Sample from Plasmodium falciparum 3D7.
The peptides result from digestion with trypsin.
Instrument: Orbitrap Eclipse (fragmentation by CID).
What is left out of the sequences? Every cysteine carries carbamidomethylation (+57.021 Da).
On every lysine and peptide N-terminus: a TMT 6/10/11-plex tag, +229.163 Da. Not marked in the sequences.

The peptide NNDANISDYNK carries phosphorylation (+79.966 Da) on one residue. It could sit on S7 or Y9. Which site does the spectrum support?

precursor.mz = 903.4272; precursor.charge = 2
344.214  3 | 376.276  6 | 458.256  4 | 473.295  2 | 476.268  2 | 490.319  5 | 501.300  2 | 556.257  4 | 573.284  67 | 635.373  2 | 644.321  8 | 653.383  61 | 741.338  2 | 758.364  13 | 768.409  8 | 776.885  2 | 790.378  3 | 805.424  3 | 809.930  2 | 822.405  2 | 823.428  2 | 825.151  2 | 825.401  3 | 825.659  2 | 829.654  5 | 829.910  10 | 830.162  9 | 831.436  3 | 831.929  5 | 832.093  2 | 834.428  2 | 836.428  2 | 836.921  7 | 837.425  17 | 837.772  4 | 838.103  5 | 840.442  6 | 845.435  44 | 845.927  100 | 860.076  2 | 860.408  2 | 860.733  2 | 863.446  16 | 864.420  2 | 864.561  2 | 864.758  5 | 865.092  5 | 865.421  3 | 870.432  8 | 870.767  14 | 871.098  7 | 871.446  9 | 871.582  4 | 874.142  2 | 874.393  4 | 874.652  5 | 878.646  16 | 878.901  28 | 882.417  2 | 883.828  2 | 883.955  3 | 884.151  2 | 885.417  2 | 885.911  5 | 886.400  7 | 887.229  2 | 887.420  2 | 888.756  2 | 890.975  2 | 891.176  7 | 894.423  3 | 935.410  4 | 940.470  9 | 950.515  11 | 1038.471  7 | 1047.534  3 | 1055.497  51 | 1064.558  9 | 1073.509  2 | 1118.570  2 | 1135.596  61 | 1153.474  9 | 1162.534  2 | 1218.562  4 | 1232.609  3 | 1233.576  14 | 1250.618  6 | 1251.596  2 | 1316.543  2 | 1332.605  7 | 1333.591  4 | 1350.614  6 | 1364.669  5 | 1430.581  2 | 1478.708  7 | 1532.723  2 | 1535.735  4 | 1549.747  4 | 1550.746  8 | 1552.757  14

The modified residue is S7: NNDANIS[+79.9663]DYNK. Placement on S7 fits y3 at 653.383, y4 at 768.409 and b8 at 1153.474; placement on Y9 does not.

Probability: 0.99
Ions assigned:
376.28	y1 +K
490.32	y2 +N
653.38	y3 +Y
768.41	y4 +D
935.41	y5 +S[+79.9663]
1162.53	y7 +NI
1233.58	y8 +A
344.21	b1 +N
458.26	b2 +N
573.28	b3 +D
644.32	b4 +A
758.36	b5 +N
871.45	b6 +I
1153.47	b8 +S[+79.9663]D
1316.54	b9 +Y
1430.58	b10 +N
473.30	y2-NH3
635.37	y3-H2O
837.43	y5-H3PO4
950.52	y6-H3PO4
1064.56	y7-H3PO4
1135.60	y8-H3PO4
1250.62	y9-H3PO4
1364.67	y10-H3PO4
556.26	b3-NH3
741.34	b5-NH3
940.47	b7-H3PO4
1055.50	b8-H3PO4
1218.56	b9-H3PO4
1332.61	b10-H3PO4
894.42	precursor-H2O++